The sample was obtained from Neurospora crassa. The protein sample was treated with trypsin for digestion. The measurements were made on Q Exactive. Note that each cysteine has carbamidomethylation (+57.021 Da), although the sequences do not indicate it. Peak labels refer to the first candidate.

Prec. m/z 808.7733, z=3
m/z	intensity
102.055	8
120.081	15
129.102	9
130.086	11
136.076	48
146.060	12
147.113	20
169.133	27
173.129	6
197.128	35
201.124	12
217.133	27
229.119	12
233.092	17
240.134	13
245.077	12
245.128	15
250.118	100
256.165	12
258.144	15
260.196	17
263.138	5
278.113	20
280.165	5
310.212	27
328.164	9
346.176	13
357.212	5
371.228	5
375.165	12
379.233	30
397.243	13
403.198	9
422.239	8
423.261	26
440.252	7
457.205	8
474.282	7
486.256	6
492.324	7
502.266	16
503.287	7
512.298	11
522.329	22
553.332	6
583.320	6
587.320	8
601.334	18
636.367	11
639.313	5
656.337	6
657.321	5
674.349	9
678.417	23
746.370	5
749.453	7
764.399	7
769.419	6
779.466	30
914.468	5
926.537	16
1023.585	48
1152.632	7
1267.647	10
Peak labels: y1 +K (147.113), y2 +L (260.196), y3 +Y (423.261), y4 +V (522.329), y6 +GV (678.417), y7 +T (779.466), y8 +F (926.537), y9 +P (1023.585), y9^2 (512.298), y10 +E (1152.632), y11 +D (1267.647), b2 +NY (278.113), b3 +P (375.165), b5 +VL (587.320), b6 +S (674.349), y1-H2O (129.102), y1-NH3 (130.086), y9-H2O^2 (503.287), b4-NH3 (457.205), b6-H2O (656.337), b6-NH3 (657.321), b7-H2O (769.419), b9-NH3 (914.468), a2 (250.118), int. PV-CO (169.133), int. LS-CO (173.129), int. PV (197.128), int. LS (201.124), int. PF-CO (217.133), int. LD (229.119), int. SIG-H2O (240.134), int. DE (245.077), int. PF (245.128), int. GVV (256.165), int. SIG (258.144), int. VY (263.138), int. PVL (310.212), int. PFT-H2O (328.164), int. PFT (346.176), int. TGVV (357.212), int. LSIG (371.228), int. PVLS (397.243), int. PFTG (403.198), int. PFTGV (502.266), int. PFTGVV (601.334), imm(E) (102.055), imm(F) (120.081), imm(Y) (136.076)
Suggested sequence: NYPVLSIGSLLDEPFTGVVYLK
Probability correct: 99%
PTMs: none
Formula: C115H178N24O33
Monoisotopic mass: 2423.2988 Da
Precursor mass error: -0.3 ppm